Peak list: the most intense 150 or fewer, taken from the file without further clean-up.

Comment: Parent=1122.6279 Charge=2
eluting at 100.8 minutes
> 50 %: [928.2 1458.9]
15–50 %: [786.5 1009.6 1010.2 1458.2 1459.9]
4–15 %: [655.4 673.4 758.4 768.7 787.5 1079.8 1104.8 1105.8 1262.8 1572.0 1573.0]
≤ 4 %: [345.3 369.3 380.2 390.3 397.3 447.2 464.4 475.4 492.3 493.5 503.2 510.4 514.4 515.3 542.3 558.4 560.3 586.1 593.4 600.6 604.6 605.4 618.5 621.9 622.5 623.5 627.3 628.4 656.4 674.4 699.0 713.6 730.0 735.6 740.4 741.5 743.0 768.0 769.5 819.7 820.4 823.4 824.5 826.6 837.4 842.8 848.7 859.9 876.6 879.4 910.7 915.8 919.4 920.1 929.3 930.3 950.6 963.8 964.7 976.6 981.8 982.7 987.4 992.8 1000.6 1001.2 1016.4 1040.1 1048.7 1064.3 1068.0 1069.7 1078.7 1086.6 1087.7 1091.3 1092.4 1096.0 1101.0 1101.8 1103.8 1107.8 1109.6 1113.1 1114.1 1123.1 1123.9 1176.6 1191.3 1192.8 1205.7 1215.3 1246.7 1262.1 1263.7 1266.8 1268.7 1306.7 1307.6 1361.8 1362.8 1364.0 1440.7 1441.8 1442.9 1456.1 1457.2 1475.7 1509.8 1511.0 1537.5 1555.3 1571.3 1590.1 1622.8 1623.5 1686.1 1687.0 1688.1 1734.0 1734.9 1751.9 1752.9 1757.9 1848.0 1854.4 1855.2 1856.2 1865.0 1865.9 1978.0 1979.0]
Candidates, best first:
1. LLYPADIPVGNDQLLELLNK[+6.0201] (secure)
Modified residues: a heavy SILAC label on K20
Calculated monoisotopic mass: 2243.2509 Da
Share of listed intensity explained: 66%
Precursor neutral mass: 2243.241 Da
Residues the ladder does not order: P4-A5, G10-D12, Q13-L14, L18-K20
Identified fragments:
1458.9  y13
928.2  y17 2+
1009.6  y18 2+
1459.9  y13 iso1
786.5  b7
1572.0  y14
655.4  b6-H2O
1262.8  y11
673.4  b6
1573.0  y14 iso1
787.5  b7 iso1
758.4  a7
1441.8  y13-NH3
1687.0  y15
1855.2  y17
1751.9  b16
493.5  y4
622.5  y5
1263.7  y11 iso1
1865.0  b17
982.7  b9
1622.8  b15
976.6  y8
735.6  y6
1752.9  b16 iso1
1361.8  y12
656.4  b6-H2O iso1
1362.8  y12 iso1
1856.2  y17 iso1
1865.9  b17 iso1
1688.1  y15 iso1
674.4  b6 iso1
1442.9  y13-NH3 iso1

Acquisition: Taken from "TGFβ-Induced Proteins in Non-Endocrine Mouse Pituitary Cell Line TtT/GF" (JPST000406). organism=Mus musculus. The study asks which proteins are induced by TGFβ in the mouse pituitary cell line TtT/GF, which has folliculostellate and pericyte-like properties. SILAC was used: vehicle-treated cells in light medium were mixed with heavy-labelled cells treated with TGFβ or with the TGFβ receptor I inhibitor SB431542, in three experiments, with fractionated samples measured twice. Experimental condition: strain: TtT/GF; material: cultured cells; silac mix: vehicle (light) and TGFβ (heavy); fraction: fraction 2. For digestion, trypsin was used. MS/MS acquired on LTQ Orbitrap. Fragment masses are of low resolution, good to about 0.5 m/z.